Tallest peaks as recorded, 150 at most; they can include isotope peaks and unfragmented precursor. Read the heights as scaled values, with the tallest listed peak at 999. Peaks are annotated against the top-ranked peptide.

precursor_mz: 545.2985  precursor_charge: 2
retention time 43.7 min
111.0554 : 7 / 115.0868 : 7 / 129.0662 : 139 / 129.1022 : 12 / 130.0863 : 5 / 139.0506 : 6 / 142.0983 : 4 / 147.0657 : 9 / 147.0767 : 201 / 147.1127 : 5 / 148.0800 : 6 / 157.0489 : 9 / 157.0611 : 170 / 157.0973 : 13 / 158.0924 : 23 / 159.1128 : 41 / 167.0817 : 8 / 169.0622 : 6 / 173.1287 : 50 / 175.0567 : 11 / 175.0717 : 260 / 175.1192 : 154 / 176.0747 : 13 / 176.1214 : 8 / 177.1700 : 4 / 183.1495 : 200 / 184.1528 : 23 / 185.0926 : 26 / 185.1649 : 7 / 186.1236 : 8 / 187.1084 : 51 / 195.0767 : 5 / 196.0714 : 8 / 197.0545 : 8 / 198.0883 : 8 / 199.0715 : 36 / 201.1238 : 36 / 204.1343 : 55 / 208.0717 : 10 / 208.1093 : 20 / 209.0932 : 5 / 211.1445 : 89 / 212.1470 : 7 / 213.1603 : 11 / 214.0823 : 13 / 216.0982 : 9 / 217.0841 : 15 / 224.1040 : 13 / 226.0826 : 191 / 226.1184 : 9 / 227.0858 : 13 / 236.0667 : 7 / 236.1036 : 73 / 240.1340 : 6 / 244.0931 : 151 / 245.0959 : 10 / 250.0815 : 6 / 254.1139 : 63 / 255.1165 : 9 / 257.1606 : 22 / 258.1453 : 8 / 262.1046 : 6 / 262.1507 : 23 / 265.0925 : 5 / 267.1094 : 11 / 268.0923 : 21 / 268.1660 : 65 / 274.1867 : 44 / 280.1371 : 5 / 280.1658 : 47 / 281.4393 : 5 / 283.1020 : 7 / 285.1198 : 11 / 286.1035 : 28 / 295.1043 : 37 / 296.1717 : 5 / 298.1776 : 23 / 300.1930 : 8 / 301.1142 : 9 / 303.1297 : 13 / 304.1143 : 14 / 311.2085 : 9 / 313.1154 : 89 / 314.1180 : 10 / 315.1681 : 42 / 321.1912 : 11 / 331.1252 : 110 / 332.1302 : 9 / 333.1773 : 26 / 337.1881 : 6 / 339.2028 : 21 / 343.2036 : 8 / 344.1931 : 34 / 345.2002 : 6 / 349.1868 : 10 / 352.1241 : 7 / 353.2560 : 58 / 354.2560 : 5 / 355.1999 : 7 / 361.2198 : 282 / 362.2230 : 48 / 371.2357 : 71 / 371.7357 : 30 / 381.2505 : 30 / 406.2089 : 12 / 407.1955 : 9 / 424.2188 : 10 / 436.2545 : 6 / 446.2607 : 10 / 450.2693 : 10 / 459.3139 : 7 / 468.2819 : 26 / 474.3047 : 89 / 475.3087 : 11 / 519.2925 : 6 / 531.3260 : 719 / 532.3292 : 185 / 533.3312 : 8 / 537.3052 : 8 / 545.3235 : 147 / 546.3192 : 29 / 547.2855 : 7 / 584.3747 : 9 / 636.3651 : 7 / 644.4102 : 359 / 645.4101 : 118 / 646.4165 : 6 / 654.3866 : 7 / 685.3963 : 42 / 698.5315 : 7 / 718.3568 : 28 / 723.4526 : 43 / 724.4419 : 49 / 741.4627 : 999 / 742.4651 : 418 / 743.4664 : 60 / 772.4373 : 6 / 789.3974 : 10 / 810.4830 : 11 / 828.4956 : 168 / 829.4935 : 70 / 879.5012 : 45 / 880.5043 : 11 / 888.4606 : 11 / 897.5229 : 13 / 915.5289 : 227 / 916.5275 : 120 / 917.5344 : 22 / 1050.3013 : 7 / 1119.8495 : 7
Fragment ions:
y1 +R 175.1192
y2 +V 274.1867
y3 +S 361.2198
y4 +I 474.3047
y5 +G 531.3260
y6 +L 644.4102
y7 +P 741.4627
y7²⁺ 371.2357
y8 +S 828.4956
y9 +S 915.5289
b2 +SS 175.0717
b3 +S 262.1046
y1-NH3 158.0924
y2-NH3 257.1606
y3-NH3 344.1931
y7-H2O 723.4526
y7-NH3 724.4419
y8-H2O 810.4830
y9-H2O 897.5229
b2-H2O 157.0611
b3-H2O 244.0931
b4-H2O 331.1252
a2 147.0767
internal SP-CO 157.0973
internal SV-CO 159.1128
internal SP-H2O 167.0817
internal IS-CO 173.1287
internal PL-CO 183.1495
internal SP 185.0926
internal SV 187.1084
internal IS 201.1238
internal PL 211.1445
internal GIS-H2O 240.1340
internal GIS 258.1453
internal PLG 268.1660
internal SPL-H2O 280.1658
internal SPL 298.1776
internal ISV 300.1930
internal SPLG 355.1999
internal PLGI 381.2505
internal PLGIS 468.2819
a2 13C 148.0800
b2 13C 176.0747
y1 13C 176.1214
internal PL-CO 13C 184.1528
internal PL 13C 212.1470
b3-H2O 13C 245.0959
b4-H2O 13C 332.1302
y3-NH3 13C 345.2002
y3 13C 362.2230
y7²⁺ 13C 371.7357
y4 13C 475.3087
y5 13C 532.3292
y5 13C2 533.3312
y6 13C 645.4101
y6 13C2 646.4165
y7 13C 742.4651
y7 13C2 743.4664
y8 13C 829.4935
y9 13C 916.5275
y9 13C2 917.5344
Possible peptides:
1. SSSSPLGISVR - near certain, 99%
Error: -0.1 ppm | Bond coverage: 9 of 10 | Taxon: Homo sapiens | Precursor neutral mass: 1088.582 Da | Order not fixed by the main ion series: none

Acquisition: Species: Homo sapiens. Peptide fragmentation: HCD.